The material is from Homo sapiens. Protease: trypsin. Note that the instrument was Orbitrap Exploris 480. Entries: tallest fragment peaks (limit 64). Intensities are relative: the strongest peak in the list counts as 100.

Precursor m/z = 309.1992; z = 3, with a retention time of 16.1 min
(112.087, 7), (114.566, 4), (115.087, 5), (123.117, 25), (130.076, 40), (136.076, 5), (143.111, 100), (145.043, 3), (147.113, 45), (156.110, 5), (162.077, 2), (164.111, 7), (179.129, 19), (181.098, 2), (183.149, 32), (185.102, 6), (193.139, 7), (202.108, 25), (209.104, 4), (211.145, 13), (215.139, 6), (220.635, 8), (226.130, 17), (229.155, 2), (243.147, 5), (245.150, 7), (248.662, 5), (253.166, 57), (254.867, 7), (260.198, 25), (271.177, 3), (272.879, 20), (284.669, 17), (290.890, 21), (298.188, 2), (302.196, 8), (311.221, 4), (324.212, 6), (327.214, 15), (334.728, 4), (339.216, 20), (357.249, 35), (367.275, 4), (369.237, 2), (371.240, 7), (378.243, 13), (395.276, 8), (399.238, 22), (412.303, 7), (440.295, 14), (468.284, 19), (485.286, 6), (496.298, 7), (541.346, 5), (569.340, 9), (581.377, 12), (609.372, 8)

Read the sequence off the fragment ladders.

A precursor at m/z 309.1992 with charge 3+ means a neutral mass of 924.576 Da.

y series read C-terminus first; origin at water plus a proton (19.018):
y1 147.113: +128.095 = K
y2 260.198: +113.085 = L/I
y3 357.249: +97.051 = P
Interval from the last y ion to the full peptide (MH+): 568.33 = an open gap

In the b series, reading runs from the N-terminus and begins at a proton (1.007):
b? 327.214: +326.207 = an open gap
b? 440.295: +113.081 = L/I
b? 569.340: +129.045 = E
MH+ less water exceeds the last b ion by 338.23, corresponding to an open gap

So far the sequence reads [326.207]LEPLK, with masses in place of the unread parts. L stands for leucine or isoleucine, which have the same mass.

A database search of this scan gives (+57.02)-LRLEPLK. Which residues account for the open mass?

(+57.02)-LR weighs 326.207, for the gap of 326.207.
Peptide mass: 924.576 Da (calculated).

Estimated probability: 85%
Peak labels: 112.087 Imm-R-NH3 | 147.113 y1+ | 164.111 b2++ | 179.129 y3++ | 260.198 y2+ | 327.214 b2+ | 357.249 y3+ | 369.237 y6-H2O++ | 378.243 y6++ | 399.238 internal RLE | 412.303 a3+ | 440.295 b3+ | 468.284 y4-H2O+ | 541.346 a4+ | 569.340 b4+